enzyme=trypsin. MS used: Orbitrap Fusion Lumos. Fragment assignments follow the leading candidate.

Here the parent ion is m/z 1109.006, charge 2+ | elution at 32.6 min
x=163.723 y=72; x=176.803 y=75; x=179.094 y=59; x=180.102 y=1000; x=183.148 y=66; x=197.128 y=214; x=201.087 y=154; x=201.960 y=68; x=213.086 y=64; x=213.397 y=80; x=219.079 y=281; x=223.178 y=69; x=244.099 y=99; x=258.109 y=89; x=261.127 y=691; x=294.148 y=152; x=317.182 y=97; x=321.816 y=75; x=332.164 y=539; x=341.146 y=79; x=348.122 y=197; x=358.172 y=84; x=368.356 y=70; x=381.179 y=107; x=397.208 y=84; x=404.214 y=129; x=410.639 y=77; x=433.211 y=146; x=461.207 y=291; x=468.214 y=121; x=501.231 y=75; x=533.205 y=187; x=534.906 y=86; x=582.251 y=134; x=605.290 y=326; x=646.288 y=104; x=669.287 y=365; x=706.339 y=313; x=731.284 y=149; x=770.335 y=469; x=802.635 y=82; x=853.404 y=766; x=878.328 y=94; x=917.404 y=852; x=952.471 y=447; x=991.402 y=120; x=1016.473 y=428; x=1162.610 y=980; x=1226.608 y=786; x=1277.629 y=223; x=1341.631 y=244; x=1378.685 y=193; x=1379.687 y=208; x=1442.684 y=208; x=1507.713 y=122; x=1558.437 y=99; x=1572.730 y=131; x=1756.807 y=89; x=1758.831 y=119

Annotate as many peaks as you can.
294.148 y2 +M[Oxidation]K
381.179 y3 +S
468.214 y4 +S
582.251 y5 +N
669.287 y6 +S
770.335 y7 +T
917.404 y8 +F
1016.473 y9 +V
1226.608 y11 +PI
1341.631 y12 +D
1442.684 y13 +T
1756.807 y16 +GQE
261.127 b2 +IM[Oxidation]
332.164 b3 +A
461.207 b4 +E
646.288 b6 +GQ
991.402 b9 +ETD
317.182 y3-CH4SO
404.214 y4-CH4SO
706.339 y7-CH4SO
853.404 y8-CH4SO
952.471 y9-CH4SO
1162.610 y11-CH4SO
605.290 y11-NH3++
1378.685 y13-CH4SO
197.128 b2-CH4SO
397.208 b4-CH4SO
433.211 a4
201.087 internal AE
213.086 internal DP
219.079 internal M[Oxidation]A
258.109 internal QE
348.122 internal M[Oxidation]AE
1379.687 y13-CH4SO iso1

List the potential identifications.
{"IM[Oxidation]AEGQETDPIVFTSNSSM[Oxidation]K": "very high"}

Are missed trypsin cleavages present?
Count: 0.